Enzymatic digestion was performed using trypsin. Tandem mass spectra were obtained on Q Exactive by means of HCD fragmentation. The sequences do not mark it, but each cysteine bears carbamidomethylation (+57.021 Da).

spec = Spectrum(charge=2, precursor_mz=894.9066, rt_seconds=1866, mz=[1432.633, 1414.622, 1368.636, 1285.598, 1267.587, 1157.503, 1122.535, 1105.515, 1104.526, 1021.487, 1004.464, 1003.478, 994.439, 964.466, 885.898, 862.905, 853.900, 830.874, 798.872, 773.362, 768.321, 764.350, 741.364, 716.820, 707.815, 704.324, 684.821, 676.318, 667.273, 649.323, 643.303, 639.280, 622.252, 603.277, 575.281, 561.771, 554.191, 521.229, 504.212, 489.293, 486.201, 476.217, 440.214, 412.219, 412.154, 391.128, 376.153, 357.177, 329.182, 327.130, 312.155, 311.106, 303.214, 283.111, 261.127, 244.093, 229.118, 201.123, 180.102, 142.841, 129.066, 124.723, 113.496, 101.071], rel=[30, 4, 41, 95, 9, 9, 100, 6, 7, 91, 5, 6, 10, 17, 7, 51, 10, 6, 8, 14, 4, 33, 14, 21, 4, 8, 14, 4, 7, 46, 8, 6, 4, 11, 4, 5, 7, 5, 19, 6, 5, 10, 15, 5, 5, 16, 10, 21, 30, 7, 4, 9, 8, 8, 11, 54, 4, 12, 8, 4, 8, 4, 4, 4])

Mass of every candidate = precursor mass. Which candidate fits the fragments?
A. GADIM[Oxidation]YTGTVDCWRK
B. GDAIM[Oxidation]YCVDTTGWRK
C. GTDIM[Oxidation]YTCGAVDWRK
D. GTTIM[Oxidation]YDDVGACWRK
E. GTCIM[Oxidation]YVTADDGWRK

The answer is A.

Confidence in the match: 0.99
Ions assigned: 101.07 -> a2, 129.07 -> b2, 201.12 -> TV internal, 229.12 -> DI internal, 244.09 -> b3, 261.13 -> IM[Oxidation] internal, 283.11 -> M[Oxidation]Y-CO internal, 303.21 -> y2, 311.11 -> M[Oxidation]Y internal, 329.18 -> a4, 357.18 -> b4, 376.15 -> DIM[Oxidation] internal, 412.15 -> M[Oxidation]YT internal, 440.21 -> b5-CH4SO, 476.22 -> a5, 486.20 -> b5-H2O, 489.29 -> y3, 504.21 -> b5, 561.77 -> y9^2, 603.28 -> b6-CH4SO, 639.28 -> a6, 643.30 -> y10^2, 649.32 -> y4, 667.27 -> b6, 684.82 -> y11-CH4SO^2, 704.32 -> b7-CH4SO, 707.82 -> y11-H2O^2, 716.82 -> y11^2, 741.36 -> y12-CH4SO^2, 764.35 -> y5, 768.32 -> b7, 773.36 -> y12^2, 798.87 -> y13-CH4SO^2, 830.87 -> y13^2, 862.91 -> p-CH4SO^2, 885.90 -> p-H2O^2, 964.47 -> y7, 1003.48 -> y8-H2O, 1004.46 -> y8-NH3, 1021.49 -> y8, 1104.53 -> y9-H2O, 1105.52 -> y9-NH3, 1122.54 -> y9, 1267.59 -> y10-H2O, 1285.60 -> y10, 1368.64 -> y11-CH4SO, 1414.62 -> y11-H2O, 1432.63 -> y11